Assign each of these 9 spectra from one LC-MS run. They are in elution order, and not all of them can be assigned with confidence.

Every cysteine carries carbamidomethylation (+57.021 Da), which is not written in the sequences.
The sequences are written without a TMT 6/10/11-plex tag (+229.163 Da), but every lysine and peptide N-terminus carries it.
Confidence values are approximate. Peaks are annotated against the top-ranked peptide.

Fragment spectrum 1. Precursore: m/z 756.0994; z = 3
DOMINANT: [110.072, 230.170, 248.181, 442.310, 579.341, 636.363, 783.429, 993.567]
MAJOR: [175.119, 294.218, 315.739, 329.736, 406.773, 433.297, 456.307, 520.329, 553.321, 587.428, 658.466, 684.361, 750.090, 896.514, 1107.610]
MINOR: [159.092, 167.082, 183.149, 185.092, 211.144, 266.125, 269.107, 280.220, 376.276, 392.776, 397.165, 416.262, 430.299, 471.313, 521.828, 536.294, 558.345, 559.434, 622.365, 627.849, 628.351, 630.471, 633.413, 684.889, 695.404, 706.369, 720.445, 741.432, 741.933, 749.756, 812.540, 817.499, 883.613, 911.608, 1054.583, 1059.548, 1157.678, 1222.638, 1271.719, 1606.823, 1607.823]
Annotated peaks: 175.119: y1, 416.262: y3, 553.321: y4, 684.361: y5, 783.429: y6, 896.514: y7, 993.567: y8, 1107.610: y9, 1222.638: y10, 1606.823: y14, 587.428: b1, 294.218: b1 2+, 658.466: b2, 329.736: b2 2+, 812.540: b4, 406.773: b4 2+, 911.608: b5, 456.307: b5 2+, 521.828: b6 2+, 1157.678: b7, 579.341: b7 2+, 1271.719: b8, 636.363: b8 2+, 684.889: b9 2+, 741.432: b10 2+, 536.294: y4-NH3, 627.849: b8-NH3 2+, 559.434: a1, 630.471: a2, 883.613: a5, 749.756: p-NH3 3+, 183.149: internal PL-CO, 211.144: internal PL, 266.125: internal HQ, 269.107: internal MH, 397.165: internal MHQ, 706.369: internal PLVMHQ, 110.072: H immonium, 230.170: intact tag, 628.351: b8-NH3 2+ isotope, 741.933: b10 2+ isotope, 750.090: p-NH3 3+ isotope, 1607.823: y14 isotope
Likeliest peptide: KAPGVMDNPLVMHQLR at M+2
Posterior probability: 0.99
Next best: none close
Molecular formula: C94[13C]8H172N26[15N]2O25S2
Intensity explained: 75%
Organism: Mus musculus

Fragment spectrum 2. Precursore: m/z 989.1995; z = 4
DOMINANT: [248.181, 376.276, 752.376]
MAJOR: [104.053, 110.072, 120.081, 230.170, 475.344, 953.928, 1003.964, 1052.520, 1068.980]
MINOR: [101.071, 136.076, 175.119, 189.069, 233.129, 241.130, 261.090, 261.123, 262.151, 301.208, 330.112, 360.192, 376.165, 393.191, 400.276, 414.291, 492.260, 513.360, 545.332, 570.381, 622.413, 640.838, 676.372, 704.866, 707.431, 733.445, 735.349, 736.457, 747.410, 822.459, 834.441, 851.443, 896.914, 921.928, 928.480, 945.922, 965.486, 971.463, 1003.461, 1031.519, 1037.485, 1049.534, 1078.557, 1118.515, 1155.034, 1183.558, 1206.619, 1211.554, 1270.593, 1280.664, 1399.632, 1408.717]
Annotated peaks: 175.119: y1, 262.151: y2, 393.191: y3, 492.260: y4, 752.376: y6, 851.443: y7, 965.486: y8, 1052.520: y9, 1183.558: y10, 1270.593: y11, 1399.632: y12, 301.208: b1, 414.291: b2, 545.332: b3, 676.372: b4, 747.410: b5, 834.441: b6, 1049.534: b8, 953.928: b15 2+, 1003.461: b16 2+, 1068.980: b17 2+, 1118.515: b18 2+, 376.165: y3-NH3, 735.349: y6-NH3, 1031.519: b8-H2O, 189.069: internal GM, 233.129: internal PY-CO, 261.090: internal ME, 261.123: internal PY, 360.192: internal VPY, 101.071: Q immonium, 104.053: M immonium, 110.072: H immonium, 136.076: Y immonium, 230.170: intact tag, 1003.964: b16 2+ isotope
Likeliest peptide: AIMMASQSLM[Oxidation]CGHQDVMVAGGMESMSNVPYVMSR at M+3
Posterior probability: 0.90
Next best: AIMMASQSLMCGHQDVM[Oxidation]VAGGMESMSNVPYVMSR at M+3 (confidence 0.05)
Molecular formula: C159[13C]4H269N44[15N]O52S8
Intensity explained: 61%
Organism: Mus musculus

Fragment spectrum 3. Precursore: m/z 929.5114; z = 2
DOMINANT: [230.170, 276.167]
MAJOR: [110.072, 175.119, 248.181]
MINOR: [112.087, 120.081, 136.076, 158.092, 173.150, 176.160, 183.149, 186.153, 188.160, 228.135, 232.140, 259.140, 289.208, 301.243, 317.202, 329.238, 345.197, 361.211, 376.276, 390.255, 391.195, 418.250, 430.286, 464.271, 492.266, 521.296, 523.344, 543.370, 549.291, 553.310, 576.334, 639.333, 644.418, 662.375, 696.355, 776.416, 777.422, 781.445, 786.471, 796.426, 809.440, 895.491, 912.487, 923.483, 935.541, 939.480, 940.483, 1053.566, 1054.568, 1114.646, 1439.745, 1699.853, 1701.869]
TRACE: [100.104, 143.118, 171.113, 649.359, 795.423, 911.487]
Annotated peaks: 376.276: y1, 523.344: y2, 935.541: y6, 345.197: b1, 492.266: b2, 639.333: b3, 696.355: b4, 809.440: b5, 923.483: b6, 317.202: a1, 464.271: a2, 781.445: a5, 895.491: a6, 120.081: F immonium, 230.170: intact tag
Likeliest peptide: DFFGINPISN[Deamidated]FK
Posterior probability: 0.90
Next best: none close
Molecular formula: C83[13C]8H134N16[15N]2O23
Intensity explained: 32%
Organism: Mus musculus

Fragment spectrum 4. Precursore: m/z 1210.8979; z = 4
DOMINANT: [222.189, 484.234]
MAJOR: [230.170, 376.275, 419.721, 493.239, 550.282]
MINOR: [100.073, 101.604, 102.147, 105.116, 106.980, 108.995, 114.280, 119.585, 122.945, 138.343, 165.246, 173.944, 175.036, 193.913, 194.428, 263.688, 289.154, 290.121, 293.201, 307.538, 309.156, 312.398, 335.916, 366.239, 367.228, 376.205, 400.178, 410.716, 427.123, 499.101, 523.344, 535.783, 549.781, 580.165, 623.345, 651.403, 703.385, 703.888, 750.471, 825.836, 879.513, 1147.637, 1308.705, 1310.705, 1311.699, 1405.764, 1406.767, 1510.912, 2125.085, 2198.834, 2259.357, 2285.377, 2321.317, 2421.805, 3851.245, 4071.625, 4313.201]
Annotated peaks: 376.275: y1, 523.344: y2, 651.403: y3, 750.471: y4, 879.513: y5, 1308.705: y10, 1405.764: y11, 703.385: y11 2+, 367.228: b1, 623.345: b3, 376.205: b4 2+, 419.721: b5 2+, 493.239: b6 2+, 549.781: b7 2+, 1310.705: b9, 410.716: b5-H2O 2+, 484.234: b6-H2O 2+, 1147.637: b8-CH4SO, 309.156: internal PPGG, 230.170: intact tag, 550.282: b7 2+ isotope, 703.888: y11 2+ isotope, 1311.699: b9 isotope, 1406.767: y11 isotope
Likeliest peptide: HQQQSM[Oxidation]LLVPMDSPGITVIRPLSVFGLEDPPGGFAEVQFK at M+1
Posterior probability: 0.90
Next best: none close
Molecular formula: C214[13C]8H350N52[15N]2O62S2
Intensity explained: 53%
Organism: Mus musculus

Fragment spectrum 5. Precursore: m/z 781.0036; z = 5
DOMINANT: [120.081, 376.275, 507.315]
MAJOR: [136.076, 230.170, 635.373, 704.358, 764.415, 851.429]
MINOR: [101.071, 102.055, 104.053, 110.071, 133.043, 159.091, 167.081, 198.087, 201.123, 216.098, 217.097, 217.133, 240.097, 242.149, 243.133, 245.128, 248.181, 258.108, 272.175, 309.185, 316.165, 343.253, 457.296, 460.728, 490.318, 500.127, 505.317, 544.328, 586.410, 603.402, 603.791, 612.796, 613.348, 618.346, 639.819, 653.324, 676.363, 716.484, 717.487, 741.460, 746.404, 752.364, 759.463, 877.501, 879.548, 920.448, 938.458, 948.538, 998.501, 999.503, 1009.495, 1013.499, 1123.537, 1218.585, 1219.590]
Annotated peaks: 376.275: y1, 507.315: y2, 635.373: y3, 764.415: y4, 877.501: y5, 948.538: y6, 343.253: b1, 457.296: b2, 544.328: b3, 704.358: b4, 851.429: b5, 938.458: b6, 1009.495: b7, 1123.537: b8, 618.346: y3-NH3, 746.404: y4-H2O, 920.448: b6-H2O, 676.363: a4, 198.087: internal NT-H2O, 201.123: internal TV, 216.098: internal NT, 217.133: internal PF-CO, 240.097: internal EQ-H2O, 242.149: internal QI, 243.133: internal IE, 245.128: internal PF, 258.108: internal EQ, 316.165: internal PFA, 101.071: Q immonium, 102.055: E immonium, 104.053: M immonium, 120.081: F immonium, 133.043: C(cam) immonium, 230.170: intact tag
Likeliest peptide: INSCFSANTVEQIIENLRQDGSPFAIEQMK at M+3
Posterior probability: 0.45
Next best: INSCFSANTVEQIIEN[Deamidated]LRQDGSPFAIEQMK at M+2 (confidence 0.30); INSCFSANTVEQIIENLRQ[Deamidated]DGSPFAIEQMK at M+2 (confidence 0.10); INSCFSANTVEQ[Deamidated]IIENLRQDGSPFAIEQMK at M+2 (confidence 0.10)
Organism: Mus musculus

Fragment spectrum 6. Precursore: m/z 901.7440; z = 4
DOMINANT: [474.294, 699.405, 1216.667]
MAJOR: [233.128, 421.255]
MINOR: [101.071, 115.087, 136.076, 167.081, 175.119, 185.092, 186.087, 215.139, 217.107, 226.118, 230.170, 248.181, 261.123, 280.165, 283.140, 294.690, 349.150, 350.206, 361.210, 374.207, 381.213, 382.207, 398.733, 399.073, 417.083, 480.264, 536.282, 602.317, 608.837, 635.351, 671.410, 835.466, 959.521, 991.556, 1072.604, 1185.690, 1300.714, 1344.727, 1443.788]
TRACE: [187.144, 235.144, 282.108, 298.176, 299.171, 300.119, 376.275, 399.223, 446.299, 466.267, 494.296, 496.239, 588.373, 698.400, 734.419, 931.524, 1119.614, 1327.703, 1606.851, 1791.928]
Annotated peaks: 175.119: y1, 421.255: y3, 536.282: y4, 635.351: y5, 734.419: y6, 835.466: y7, 991.556: y9, 1119.614: y10, 1216.667: y11, 608.837: y11 2+, 1344.727: y12, 1443.788: y13, 1606.851: y14, 1791.928: y16, 361.210: b1, 474.294: b2, 699.405: b4, 959.521: b6, 1072.604: b7, 1185.690: b8, 1300.714: b9, 1327.703: y12-NH3, 446.299: a2, 671.410: a4, 931.524: a6, 167.081: internal PS-H2O, 185.092: internal PS, 186.087: internal GQ, 187.144: internal IT-CO, 215.139: internal IT, 226.118: internal PQ, 233.128: internal PY-CO, 261.123: internal PY, 280.165: internal PSI-H2O, 282.108: internal DPS-H2O, 283.140: internal PQG, 298.176: internal PSI, 299.171: internal LGQ, 300.119: internal DPS, 349.150: internal GQY, 374.207: internal PYL, 382.207: internal PQGV, 399.223: internal PSIT, 602.317: internal PYLLD, 101.071: Q immonium, 136.076: Y immonium, 230.170: intact tag
Likeliest peptide: MLPQPYLLDPSITLGQYVQPQGVTVVDFVR at M+1
Posterior probability: 0.98
Next best: none close
Molecular formula: C164[13C]4H265N38[15N]O46S
Intensity explained: 84%
Organism: Mus musculus

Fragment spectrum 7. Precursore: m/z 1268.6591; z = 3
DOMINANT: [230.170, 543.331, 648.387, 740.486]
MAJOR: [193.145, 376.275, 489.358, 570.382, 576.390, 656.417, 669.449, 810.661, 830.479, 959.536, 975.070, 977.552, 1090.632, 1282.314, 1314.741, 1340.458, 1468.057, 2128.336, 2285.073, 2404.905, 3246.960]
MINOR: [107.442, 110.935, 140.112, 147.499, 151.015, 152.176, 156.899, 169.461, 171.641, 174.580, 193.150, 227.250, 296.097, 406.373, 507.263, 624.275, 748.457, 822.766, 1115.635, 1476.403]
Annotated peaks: 376.275: y1, 648.387: y4, 543.331: b3, 656.417: b4, 830.479: b6, 977.552: b7, 1090.632: b8, 959.536: b7-H2O, 230.170: intact tag
Likeliest peptide: EALISSFLQGTSQAVSAQMSESAGFADLVGQSK at M+1
Posterior probability: 0.55
Next best: another sequence or form (confidence 0.45)

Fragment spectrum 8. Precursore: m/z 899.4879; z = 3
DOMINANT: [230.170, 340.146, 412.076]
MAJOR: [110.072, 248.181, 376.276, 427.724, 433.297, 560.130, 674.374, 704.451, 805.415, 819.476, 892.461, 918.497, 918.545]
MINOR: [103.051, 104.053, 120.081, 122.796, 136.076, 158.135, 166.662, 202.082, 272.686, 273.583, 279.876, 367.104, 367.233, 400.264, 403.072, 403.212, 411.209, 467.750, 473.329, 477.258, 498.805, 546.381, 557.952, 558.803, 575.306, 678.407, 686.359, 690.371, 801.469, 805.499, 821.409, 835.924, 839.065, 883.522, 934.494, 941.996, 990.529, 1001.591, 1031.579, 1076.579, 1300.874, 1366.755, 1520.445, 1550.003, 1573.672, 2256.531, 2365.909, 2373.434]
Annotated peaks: 376.276: y1, 433.297: y2, 546.381: y3, 704.451: y5, 819.476: y6, 918.545: y7, 575.306: b3, 674.374: b4, 805.415: b5, 918.497: b6, 1031.579: b7, 801.469: y6-H2O, 104.053: M immonium, 230.170: intact tag
Likeliest peptide: DMVVMLLSM[Oxidation]LEGNVVN[Deamidated]GTIGK at M+1
Posterior probability: 0.90
Next best: none close
Molecular formula: C111[13C]8H205N25[15N]2O36S3
Intensity explained: 36%
Organism: Mus musculus

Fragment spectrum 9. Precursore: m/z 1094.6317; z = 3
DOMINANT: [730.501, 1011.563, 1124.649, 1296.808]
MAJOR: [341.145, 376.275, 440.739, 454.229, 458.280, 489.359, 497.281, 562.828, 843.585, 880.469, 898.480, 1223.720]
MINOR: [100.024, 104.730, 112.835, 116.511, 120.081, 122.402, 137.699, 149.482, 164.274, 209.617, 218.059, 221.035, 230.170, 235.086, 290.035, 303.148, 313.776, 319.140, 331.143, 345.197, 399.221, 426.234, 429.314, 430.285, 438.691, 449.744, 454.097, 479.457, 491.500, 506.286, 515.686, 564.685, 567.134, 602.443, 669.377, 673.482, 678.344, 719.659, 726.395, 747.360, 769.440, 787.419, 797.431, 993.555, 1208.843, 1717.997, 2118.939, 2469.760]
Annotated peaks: 376.275: y1, 489.359: y2, 602.443: y3, 673.482: y4, 730.501: y5, 843.585: y6, 1296.808: y10, 345.197: b1, 458.280: b2, 669.377: b4, 726.395: b5, 797.431: b6, 898.480: b7, 1011.563: b8, 1124.649: b9, 1223.720: b10, 880.469: b7-H2O, 993.555: b8-H2O, 430.285: a2, 769.440: a6, 218.059: internal CG, 319.140: internal GGFG, 331.143: internal GLC, 341.145: internal PEN, 454.229: internal IPEN, 120.081: F immonium, 230.170: intact tag
Likeliest peptide: DIPNGATLLVGGFGLCGIPENLIGALLK at M+1
Posterior probability: 0.99
Next best: none close
Molecular formula: C144[13C]8H252N34[15N]2O41S
Intensity explained: 67%
Organism: Mus musculus

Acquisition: The sample was prepared from Mus musculus. Sample details: strain: C57BL/6J; material: heart left ventricle. The protease here was trypsin. Fragment spectra were generated by HCD and measured on Q Exactive.